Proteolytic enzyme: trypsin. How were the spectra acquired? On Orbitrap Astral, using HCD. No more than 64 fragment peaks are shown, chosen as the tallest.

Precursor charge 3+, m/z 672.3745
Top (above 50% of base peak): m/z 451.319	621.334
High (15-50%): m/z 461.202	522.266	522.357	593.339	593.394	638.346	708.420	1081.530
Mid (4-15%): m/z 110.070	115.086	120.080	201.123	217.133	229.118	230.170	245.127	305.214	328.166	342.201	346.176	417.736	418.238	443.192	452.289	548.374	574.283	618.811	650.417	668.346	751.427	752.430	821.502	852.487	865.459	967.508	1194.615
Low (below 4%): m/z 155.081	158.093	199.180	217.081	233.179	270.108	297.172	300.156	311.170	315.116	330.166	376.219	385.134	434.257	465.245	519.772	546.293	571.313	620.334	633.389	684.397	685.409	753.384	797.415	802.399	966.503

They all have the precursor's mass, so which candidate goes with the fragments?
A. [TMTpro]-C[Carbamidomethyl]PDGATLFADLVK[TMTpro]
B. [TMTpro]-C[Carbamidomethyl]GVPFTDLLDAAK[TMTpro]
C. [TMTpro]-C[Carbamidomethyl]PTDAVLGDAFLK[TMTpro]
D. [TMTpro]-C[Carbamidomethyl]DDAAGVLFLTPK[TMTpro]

Answer: B, [TMTpro]-C[Carbamidomethyl]GVPFTDLLDAAK[TMTpro]. Counting the matched b and y ions gives 2 for A, 12 for B, 2 for C and 3 for D.

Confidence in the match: secure, 99%
Marked peaks: 621.334: b3 | 451.319: y1 | 461.202: internal PFTD | 522.357: y2 | 1081.530: b7 | 708.420: y4 | 593.339: a3 | 593.394: y3 | 522.266: b2 | 245.127: internal PF | 217.133: internal PF-CO | 120.080: immonium F | 865.459: b5 | 328.166: internal PFT-H2O | 229.118: internal DL | 305.214: whole tag | 201.123: internal DL-CO | 821.502: y5 | 346.176: internal PFT | 1194.615: b8 | 342.201: internal DLL | 574.283: internal PFTDL | 217.081: internal TD | 330.166: internal TDL | 465.245: b1 | 300.156: internal LDA | 966.503: b6